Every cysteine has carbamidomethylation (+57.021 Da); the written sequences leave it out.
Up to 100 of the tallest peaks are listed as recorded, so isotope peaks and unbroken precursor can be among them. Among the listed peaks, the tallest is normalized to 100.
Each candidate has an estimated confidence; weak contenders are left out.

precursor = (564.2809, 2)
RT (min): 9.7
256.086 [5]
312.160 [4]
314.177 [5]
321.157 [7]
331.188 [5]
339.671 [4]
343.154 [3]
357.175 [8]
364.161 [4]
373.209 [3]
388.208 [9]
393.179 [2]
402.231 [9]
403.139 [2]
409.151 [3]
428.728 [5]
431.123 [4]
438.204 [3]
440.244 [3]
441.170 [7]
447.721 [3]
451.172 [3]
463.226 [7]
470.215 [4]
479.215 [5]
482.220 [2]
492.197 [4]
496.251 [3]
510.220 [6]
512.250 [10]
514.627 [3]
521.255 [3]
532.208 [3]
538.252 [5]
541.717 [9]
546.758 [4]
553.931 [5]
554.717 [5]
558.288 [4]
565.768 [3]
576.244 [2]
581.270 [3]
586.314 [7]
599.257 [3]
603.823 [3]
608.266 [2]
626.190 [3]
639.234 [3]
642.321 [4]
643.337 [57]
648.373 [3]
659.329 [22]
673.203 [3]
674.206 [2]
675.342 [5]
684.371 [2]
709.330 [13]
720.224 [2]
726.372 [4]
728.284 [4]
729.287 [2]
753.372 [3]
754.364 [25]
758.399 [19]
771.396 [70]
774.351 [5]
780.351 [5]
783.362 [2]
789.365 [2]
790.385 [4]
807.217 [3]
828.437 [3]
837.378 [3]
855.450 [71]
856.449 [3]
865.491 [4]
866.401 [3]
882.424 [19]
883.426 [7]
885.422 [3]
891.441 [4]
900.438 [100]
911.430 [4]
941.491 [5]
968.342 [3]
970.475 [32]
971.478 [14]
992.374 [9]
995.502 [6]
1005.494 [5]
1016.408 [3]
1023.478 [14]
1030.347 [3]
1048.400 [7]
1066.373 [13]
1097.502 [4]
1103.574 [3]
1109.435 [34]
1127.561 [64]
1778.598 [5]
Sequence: NLEQGPTGSPK [good]
Elemental formula: C47H78N14O18; Precursor error: -12.9 ppm; Share of listed intensity explained: 40%; Backbone bonds with an ion: 4 of 10; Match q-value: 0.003; From protein: peptidylprolyl isomerase (PDIGIT_LOCUS8617, A0A9W4UJS7); Taxon: Periconia digitata; Precursor neutral mass: 1126.547 Da; Order taken from the database: N1-L2, P6-K11
Fragment assignments: b3 at 357.175, y6 at 586.314, y7 at 643.337, y8-NH3 at 754.364, y8 at 771.396, b8-NH3 at 780.351, b9-H2O at 866.401, y9-H2O at 882.424, y9-H2O isotope at 883.426, y9 at 900.438, y10-H2O at 995.502, precursor at 1127.561

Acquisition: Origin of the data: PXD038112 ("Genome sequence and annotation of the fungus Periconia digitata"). The biological material was derived from Periconia digitata. Experimental condition: strain: Y3 (CNCM I-4278); material: mycelium. Proteins were subjected to digestion with trypsin. Mass spectrometer: timsTOF Pro.